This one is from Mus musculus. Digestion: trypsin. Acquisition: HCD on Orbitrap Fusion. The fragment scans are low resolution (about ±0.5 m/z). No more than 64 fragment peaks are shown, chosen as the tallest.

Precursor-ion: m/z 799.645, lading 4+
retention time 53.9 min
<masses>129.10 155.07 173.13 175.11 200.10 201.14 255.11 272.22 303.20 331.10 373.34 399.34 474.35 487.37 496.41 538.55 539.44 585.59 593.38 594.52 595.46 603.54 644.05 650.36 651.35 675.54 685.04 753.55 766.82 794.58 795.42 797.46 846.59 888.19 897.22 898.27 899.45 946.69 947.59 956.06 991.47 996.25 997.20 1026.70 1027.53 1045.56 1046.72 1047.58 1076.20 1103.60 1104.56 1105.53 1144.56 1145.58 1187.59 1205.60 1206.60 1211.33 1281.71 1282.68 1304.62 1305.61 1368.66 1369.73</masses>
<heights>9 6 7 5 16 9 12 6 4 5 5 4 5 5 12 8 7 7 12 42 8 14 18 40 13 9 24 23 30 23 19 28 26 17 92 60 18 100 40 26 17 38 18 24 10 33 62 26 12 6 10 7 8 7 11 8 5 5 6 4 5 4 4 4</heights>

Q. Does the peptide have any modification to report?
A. No, none.

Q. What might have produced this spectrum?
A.
  AGAMTSQKDTLTVVTADHSHVFTFGGYTPR	99%

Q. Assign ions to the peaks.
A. 129.10 -> b2; 175.11 -> y1; 200.10 -> b3; 255.11 -> y2-NH3; 272.22 -> y2; 303.20 -> a4; 331.10 -> b4; 373.34 -> y3; 399.34 -> y7^2; 496.41 -> b10^2; 593.38 -> y5; 603.54 -> b12^2; 650.36 -> y6; 651.35 -> y6 M+1; 685.04 -> y12^2 or b20^3; 766.82 -> b22^3; 797.46 -> y7; 846.59 -> y15^2; 897.22 -> y16^2; 946.69 -> y17^2; 956.06 -> y26^3; 991.47 -> b10; 996.25 -> y18^2; 1026.70 -> b20^2; 1045.56 -> y9; 1046.72 -> y19^2; 1076.20 -> b21^2; 1104.56 -> b11; 1105.53 -> b11 M+1; 1144.56 -> y10; 1187.59 -> b12-H2O; 1205.60 -> b12; 1206.60 -> b12 M+1; 1211.33 -> y22^2; 1281.71 -> y11; 1282.68 -> y11 M+1; 1304.62 -> b13; 1305.61 -> b13 M+1; 1368.66 -> y12; 1369.73 -> y12 M+1

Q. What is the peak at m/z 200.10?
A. The ion b3 accounts for m/z 200.10: the first 3 residues (AGA), charge 1+.

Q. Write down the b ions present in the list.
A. b2, b3, b4, b10, b11, b12, b13, b20, b21 and b22.